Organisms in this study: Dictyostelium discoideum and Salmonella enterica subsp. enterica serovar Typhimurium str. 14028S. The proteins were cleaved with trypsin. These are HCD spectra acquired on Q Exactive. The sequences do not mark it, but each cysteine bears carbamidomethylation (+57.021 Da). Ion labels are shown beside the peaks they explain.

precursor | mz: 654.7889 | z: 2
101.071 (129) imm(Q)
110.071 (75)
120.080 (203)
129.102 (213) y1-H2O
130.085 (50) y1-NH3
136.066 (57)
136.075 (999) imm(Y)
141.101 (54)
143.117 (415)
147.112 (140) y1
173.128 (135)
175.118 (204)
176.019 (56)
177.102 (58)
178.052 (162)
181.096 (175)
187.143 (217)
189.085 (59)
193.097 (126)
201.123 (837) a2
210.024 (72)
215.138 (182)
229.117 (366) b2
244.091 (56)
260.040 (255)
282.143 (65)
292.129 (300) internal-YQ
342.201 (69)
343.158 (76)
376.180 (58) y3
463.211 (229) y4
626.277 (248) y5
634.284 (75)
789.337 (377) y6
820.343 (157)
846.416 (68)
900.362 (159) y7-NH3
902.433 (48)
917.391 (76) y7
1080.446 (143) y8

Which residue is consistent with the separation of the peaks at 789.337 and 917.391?
The gap is 128.054, which matches glutamine (Q), residue mass 128.059.

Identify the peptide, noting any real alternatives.
DIYQYYSNDK
Probability correct: 0.99
Alternative assignments: nothing close

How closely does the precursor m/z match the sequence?
Theory gives m/z 654.7908; the error is then -2.9 ppm.